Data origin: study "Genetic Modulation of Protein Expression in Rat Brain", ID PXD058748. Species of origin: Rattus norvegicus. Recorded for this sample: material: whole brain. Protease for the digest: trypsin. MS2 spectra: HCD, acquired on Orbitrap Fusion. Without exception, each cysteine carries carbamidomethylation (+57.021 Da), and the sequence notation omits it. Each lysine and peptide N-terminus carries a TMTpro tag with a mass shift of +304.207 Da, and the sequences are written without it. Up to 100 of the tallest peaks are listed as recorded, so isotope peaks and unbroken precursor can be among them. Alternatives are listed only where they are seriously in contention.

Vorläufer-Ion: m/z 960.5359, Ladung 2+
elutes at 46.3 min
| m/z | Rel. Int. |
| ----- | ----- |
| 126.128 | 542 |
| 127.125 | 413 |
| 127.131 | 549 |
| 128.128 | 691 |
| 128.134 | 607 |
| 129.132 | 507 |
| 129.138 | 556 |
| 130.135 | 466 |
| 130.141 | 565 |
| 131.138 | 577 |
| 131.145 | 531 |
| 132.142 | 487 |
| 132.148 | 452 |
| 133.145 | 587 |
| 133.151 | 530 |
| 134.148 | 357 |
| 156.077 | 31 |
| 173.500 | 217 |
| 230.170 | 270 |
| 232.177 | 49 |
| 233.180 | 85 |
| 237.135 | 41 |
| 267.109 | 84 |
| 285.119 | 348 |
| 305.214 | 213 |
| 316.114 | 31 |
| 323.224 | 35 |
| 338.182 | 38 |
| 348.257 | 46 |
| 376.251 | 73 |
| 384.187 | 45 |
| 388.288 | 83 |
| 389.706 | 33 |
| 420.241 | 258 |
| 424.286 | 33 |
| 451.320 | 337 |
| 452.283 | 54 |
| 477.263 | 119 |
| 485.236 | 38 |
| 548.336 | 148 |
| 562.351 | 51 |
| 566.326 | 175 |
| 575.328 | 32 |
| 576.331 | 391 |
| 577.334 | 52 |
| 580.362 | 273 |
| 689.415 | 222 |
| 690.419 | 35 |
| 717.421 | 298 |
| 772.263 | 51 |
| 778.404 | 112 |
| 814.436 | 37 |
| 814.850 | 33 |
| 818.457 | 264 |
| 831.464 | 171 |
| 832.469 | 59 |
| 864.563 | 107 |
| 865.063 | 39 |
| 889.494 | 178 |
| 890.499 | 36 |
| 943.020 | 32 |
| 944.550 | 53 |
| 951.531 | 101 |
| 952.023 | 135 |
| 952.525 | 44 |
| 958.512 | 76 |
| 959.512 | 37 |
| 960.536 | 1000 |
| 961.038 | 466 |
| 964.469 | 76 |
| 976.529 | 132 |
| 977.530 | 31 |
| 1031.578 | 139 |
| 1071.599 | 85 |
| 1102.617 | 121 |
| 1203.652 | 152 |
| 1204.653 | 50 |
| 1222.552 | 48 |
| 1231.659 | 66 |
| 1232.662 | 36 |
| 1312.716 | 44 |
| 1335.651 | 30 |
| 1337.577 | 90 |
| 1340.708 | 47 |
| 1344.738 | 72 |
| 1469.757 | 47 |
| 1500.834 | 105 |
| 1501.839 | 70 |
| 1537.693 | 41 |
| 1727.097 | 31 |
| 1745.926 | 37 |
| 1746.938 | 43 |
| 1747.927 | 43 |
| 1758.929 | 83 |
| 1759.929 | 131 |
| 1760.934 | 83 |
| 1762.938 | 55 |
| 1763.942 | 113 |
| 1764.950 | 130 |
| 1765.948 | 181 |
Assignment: DGVIEASINHEK (0.99)
Chemical formula: C71[13C]14H140N18[15N]4O27
Mass error: -1.9 ppm
Protein match: 26S proteasome non-ATPase regulatory subunit 3 (Psmd3, A6HIT6)
Location: 440-451
Taxon: Rattus norvegicus
Identified fragments:
126.128 → reporter
127.125 → reporter
127.131 → reporter
128.128 → reporter
128.134 → reporter
129.132 → reporter
129.138 → reporter
130.135 → reporter
130.141 → reporter
131.138 → reporter
131.145 → reporter
132.142 → reporter
132.148 → reporter
133.145 → reporter
133.151 → reporter
134.148 → reporter
267.109 → int HE
305.214 → whole tag
420.241 → b(1)+
451.320 → y(1)+
477.263 → b(2)+
548.336 → a(3)+
562.351 → y(2)-H2O+
576.331 → b(3)+
577.334 → b(3)+ M+1
580.362 → y(2)+
689.415 → b(4)+
690.419 → b(4)+ M+1
717.421 → y(3)+
814.436 → y(4)-NH3+
818.457 → b(5)+
831.464 → y(4)+
832.469 → y(4)+ M+1
889.494 → b(6)+
890.499 → b(6)+ M+1
944.550 → y(5)+
951.531 → prec-H2O++
952.023 → prec-NH3++
952.525 → prec-NH3++ M+1
958.512 → b(7)-H2O+
959.512 → b(7)-H2O+ M+1
960.536 → prec++
961.038 → prec++ M+1
976.529 → b(7)+
977.530 → b(7)+ M+1
1031.578 → y(6)+
1071.599 → b(8)-H2O+
1102.617 → y(7)+
1203.652 → b(9)+
1204.653 → b(9)+ M+1
1231.659 → y(8)+
1232.662 → y(8)+ M+1
1312.716 → a(10)+
1340.708 → b(10)+
1344.738 → y(9)+
1469.757 → b(11)+
1500.834 → y(11)+
1501.839 → y(11)+ M+1
Likely co-fragmented peptide: FNPDGEEEDVTVHE [z=2] - y(2)+ 285.119, y(3)+ 384.187, y(4)+ 485.236, b(2)+ 566.326, b(4)+ 778.404, b(6)+ 964.469, b(8)+ 1222.552, b(9)+ 1337.577, b(11)+ 1537.693